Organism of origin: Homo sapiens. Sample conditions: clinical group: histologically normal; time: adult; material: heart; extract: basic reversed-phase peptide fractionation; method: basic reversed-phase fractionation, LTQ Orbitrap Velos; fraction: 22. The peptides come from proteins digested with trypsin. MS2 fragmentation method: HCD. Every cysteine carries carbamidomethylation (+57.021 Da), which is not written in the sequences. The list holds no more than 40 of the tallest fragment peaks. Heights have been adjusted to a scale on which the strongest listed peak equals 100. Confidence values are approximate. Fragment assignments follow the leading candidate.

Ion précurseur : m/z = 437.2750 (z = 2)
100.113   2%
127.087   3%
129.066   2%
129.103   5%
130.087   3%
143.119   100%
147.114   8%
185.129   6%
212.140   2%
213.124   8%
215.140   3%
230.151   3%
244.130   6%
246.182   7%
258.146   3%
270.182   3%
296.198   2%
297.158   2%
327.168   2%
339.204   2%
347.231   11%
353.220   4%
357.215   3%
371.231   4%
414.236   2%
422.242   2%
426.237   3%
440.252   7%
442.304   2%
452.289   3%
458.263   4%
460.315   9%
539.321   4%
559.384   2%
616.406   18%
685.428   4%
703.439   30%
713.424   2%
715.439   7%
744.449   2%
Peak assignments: 147.114 [y1+], 246.182 [y2+], 347.231 [y3+], 460.315 [y4+], 559.384 [y5+], 616.406 [y6+], 703.439 [y7+], 258.146 [b2+], 414.236 [b4+], 129.103 [y1-H2O+], 130.087 [y1-NH3+], 442.304 [y4-H2O+], 685.428 [y7-H2O+], 297.158 [b3-H2O+], 143.119 [a1+], 230.151 [a2+], 215.140 [int. LT], 244.130 [int. SGV], 270.182 [int. GVL], 357.215 [int. SGVL], 371.231 [int. GVLT]
Ranking: {"(ac)-KSGVLTVK": "99%"}
Modifications: acetylation on the N-terminus; Molecular formula: C39H72N10O12; Precursor mass error: +2.7 ppm; Protein match: DNA repair-scaffolding protein (SPIDR, Q14159); Position in protein: 295-302; Protein's organism: Homo sapiens; Order taken from the database: none